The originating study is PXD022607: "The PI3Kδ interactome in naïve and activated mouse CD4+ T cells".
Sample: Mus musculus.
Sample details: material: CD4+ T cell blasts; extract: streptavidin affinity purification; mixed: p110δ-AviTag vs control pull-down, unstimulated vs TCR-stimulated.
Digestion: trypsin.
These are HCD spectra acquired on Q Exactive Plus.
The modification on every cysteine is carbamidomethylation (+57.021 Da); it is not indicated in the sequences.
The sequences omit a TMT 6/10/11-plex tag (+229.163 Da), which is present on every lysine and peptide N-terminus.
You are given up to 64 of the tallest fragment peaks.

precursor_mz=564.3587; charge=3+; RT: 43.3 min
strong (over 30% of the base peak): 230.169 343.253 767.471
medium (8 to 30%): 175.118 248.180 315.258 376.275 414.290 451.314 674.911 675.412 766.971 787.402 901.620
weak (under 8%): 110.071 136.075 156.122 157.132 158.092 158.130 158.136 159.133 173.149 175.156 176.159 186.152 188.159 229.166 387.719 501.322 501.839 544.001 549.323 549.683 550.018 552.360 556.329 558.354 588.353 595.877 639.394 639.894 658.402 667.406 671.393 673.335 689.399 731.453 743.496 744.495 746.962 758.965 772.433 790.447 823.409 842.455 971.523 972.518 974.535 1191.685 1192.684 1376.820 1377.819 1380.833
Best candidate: IASSTTPAKK, secure, 99%
Formula: C67[13C]12H138N15[15N]3O21
Cleavages seen: 7 of 9
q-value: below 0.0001
Peak annotations:
ion	m/z
cleaved tag	230.169
a1	315.258
b1	343.253
y1	376.275
b2	414.290
y4(2+)	451.314
b3	501.322
y5(2+)	501.839
y6(2+)	552.360
parent-H2O(3+)	558.354
b4	588.353
y7(2+)	595.877
y8(2+)	639.394
y8(2+) 13C	639.894
b9(2+)	658.402
b5-H2O	671.393
y9(2+)	674.911
y9(2+) 13C	675.412
b5	689.399
b6-H2O	772.433
b6	790.447
y4	901.620